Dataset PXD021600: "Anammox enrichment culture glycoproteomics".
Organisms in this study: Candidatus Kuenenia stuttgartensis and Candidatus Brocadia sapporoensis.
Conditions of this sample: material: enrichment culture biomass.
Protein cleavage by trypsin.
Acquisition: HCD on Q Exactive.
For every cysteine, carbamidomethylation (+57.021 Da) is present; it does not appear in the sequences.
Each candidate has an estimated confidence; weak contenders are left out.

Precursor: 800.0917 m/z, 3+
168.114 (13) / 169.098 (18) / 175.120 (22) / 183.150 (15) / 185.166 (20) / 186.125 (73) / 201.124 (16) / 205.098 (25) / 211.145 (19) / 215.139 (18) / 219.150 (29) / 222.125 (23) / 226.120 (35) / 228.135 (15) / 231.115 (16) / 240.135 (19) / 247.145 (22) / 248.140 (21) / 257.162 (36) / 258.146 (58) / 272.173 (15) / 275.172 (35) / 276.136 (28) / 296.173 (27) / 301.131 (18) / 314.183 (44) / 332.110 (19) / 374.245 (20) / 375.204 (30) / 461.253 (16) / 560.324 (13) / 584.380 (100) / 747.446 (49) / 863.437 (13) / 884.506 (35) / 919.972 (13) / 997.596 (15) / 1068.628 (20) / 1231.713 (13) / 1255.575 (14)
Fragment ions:
275.17  y2 +QK
374.25  y3 +V
584.38  y5 +PL
747.45  y6 +Y
884.51  y7 +H
997.60  y8 +L
1068.63  y9 +A
863.44  y14(2+)
919.97  y15(2+) +L
186.13  b2 +GK
314.18  b3 +Q
461.25  b4 +F
560.32  b5 +V
257.16  y2-18
258.15  y2-17
168.11  b2-18
169.10  b2-17
296.17  b3-18
222.13  b4-18(2+)
183.15  int. PL-28
211.15  int. PL
215.14  int. LT
219.15  int. FV-28
228.14  int. VQ
247.15  int. FV
248.14  int. QF-28
276.14  int. QF
301.13  int. HY
332.11  int. TDD
375.20  int. QFV
Candidate: GKQFVLTDDYYALHYPLVQK
ID confidence: firm, 99%
Modified residues: none
Monoisotopic mass: 2397.2369 Da
Cleavages seen: 12 of 19
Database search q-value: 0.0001
Species: Kuenenia stuttgartiensis
Residues the ladder does not order: G1-K2, T7-Y11, P16-L17, Q19-K20